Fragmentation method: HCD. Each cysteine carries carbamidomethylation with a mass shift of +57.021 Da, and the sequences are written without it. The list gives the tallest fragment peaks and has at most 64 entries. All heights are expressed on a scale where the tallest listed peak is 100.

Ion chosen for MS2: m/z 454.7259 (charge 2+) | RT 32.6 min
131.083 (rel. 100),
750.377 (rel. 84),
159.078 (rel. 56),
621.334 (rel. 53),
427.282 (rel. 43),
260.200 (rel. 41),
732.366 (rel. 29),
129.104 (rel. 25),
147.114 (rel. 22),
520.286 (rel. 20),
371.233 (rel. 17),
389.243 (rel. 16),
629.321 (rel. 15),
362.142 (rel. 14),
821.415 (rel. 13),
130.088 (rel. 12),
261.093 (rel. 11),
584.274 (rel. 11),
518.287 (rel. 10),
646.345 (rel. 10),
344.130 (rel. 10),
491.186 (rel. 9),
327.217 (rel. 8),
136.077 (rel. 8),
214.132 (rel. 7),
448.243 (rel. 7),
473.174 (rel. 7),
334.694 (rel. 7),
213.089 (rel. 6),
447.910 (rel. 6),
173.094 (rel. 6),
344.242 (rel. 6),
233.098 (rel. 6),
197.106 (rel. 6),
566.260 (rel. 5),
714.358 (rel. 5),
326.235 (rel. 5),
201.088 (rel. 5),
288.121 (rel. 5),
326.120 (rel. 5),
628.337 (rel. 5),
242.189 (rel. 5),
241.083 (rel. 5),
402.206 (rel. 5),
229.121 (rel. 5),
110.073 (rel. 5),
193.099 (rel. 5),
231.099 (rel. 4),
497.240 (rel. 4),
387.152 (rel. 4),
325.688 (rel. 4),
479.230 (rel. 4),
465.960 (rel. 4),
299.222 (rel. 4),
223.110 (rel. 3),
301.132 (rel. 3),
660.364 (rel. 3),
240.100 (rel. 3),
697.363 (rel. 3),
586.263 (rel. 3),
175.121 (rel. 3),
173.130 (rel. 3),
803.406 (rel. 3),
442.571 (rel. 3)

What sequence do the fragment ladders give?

The precursor sits at m/z 454.7259 with charge 2+, so the neutral mass is 907.437 Da.

y-ion series, C-terminus onward, starting at 19.018 (water plus a proton):
y1 147.114: +128.096 = K
y2 260.200: +113.086 = L/I
y3 389.243: +129.043 = E
y4 520.286: +131.043 = M
y5 621.334: +101.048 = T
y6 750.377: +129.043 = E
y7 821.415: +71.038 = A
MH+ exceeds the last y ion by 87.03, corresponding to S

Beginning at a proton (1.007), read the b ions from the N-terminus:
b2 159.078: +158.071 = perhaps A + S, or G + T (order unknown)
b3 288.121: +129.043 = E

Sequence matched: SAETMELK (theoretical mass 907.432 Da). Note that the steps do not separate L from I.

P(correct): 99%
Ion assignments: 129.104 y1-H2O, 130.088 y1-NH3, 131.083 a2, 147.114 y1, 159.078 b2, 173.094 internal AE-CO, 201.088 internal AE, 213.089 internal ET-H2O, 231.099 internal ET, 233.098 internal TM, 242.189 y2-H2O, 260.200 y2, 261.093 internal ME, 288.121 b3, 344.130 internal ETM-H2O, 362.142 internal ETM, 371.233 y3-H2O, 389.243 y3, 402.206 y7-H2O 2+, 491.186 internal ETME, 520.286 y4, 621.334 y5, 732.366 y6-H2O, 750.377 y6, 803.406 y7-H2O, 821.415 y7